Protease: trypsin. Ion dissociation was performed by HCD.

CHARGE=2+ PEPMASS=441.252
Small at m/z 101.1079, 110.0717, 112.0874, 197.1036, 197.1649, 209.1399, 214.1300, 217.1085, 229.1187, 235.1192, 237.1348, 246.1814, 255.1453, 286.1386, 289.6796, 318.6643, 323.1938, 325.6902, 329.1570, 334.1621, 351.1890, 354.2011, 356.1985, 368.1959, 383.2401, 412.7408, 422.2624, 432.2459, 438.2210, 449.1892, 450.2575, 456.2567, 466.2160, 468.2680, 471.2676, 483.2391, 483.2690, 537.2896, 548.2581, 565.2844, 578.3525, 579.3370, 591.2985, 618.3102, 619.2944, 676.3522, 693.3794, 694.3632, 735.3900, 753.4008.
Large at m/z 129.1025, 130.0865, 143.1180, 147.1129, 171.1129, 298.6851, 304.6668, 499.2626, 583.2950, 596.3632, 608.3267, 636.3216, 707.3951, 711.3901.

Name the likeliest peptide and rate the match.
GLDGRHVK, confident, 99%

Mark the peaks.
101.1079: imm K
110.0717: imm H
112.0874: imm R-NH3
129.1025: y1-H2O
130.0865: y1-NH3
143.1180: a2
147.1129: y1
171.1129: b2
209.1399: int(HV-CO)
214.1300: int(GR)
229.1187: int(LD)
237.1348: int(HV)
246.1814: y2
286.1386: b3
298.6851: y5^2
318.6643: b6^2
329.1570: int(DGR)
351.1890: int(GRH)
356.1985: y6^2
368.1959: b7^2
383.2401: y3
412.7408: y7^2
432.2459: precursor-H2O^2
450.2575: int(GRHV)
466.2160: int(DGRH)
471.2676: a5
499.2626: b5
579.3370: y5-NH3
596.3632: y5
608.3267: a6
618.3102: b6-H2O
619.2944: b6-NH3
636.3216: b6
693.3794: y6-H2O
694.3632: y6-NH3
707.3951: a7
711.3901: y6
735.3900: b7

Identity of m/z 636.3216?
The peak at m/z 636.3216 is the ion b6, which here means the first 6 residues (GLDGRH), charge 1+.

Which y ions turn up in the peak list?
y1, y2, y3, y5, y6 and y7.

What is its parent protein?
Retinol-binding protein 2 (Rbp2, Q08652), residues 77 to 84.